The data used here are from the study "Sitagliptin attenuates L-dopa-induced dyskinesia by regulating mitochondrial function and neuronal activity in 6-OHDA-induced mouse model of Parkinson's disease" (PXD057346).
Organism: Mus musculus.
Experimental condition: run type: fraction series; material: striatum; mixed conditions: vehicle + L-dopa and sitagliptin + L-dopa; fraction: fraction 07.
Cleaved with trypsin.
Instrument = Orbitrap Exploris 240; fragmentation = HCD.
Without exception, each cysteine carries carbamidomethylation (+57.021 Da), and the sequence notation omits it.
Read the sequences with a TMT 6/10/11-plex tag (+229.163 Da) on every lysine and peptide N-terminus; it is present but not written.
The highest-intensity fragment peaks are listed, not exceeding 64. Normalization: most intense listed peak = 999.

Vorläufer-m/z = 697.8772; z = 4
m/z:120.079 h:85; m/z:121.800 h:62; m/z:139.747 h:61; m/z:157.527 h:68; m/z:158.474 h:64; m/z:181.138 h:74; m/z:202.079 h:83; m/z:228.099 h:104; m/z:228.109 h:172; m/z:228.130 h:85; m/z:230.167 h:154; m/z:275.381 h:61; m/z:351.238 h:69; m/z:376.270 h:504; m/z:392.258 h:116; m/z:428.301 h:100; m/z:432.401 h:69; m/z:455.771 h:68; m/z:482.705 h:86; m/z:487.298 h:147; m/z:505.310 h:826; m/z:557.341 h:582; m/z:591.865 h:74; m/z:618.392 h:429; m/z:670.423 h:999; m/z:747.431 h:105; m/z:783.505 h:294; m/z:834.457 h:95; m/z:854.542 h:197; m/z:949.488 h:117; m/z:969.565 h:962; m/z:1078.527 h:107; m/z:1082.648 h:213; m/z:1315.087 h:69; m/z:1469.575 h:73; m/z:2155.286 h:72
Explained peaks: [(202.079, "internal-NS"), (228.130, "internal-VQ"), (230.167, "whole tag"), (376.270, "y1"), (428.301, "b2"), (487.298, "y2-H2O"), (505.310, "y2"), (557.341, "b3"), (618.392, "y3"), (670.423, "b4"), (747.431, "y4"), (783.505, "b5"), (834.457, "y5"), (854.542, "b6"), (949.488, "y6"), (969.565, "b7"), (1078.527, "y7"), (1082.648, "b8")]
Proposed sequence: VVELLADIVQNSSLEDSQ[+0.9840]IEK
Conf.: very high, 99%
Other contenders: none found
Modifications: deamidation on Q18
Formula: C116[13C]8H208N26[15N]2O43
Matched intensity: 81%
Source protein: Cytochrome b-c1 complex subunit 1, mitochondrial (Uqcrc1, Q9CZ13)
Measured neutral mass: 2787.480 Da
Residues the ladder does not order: V1-V2, V9-L14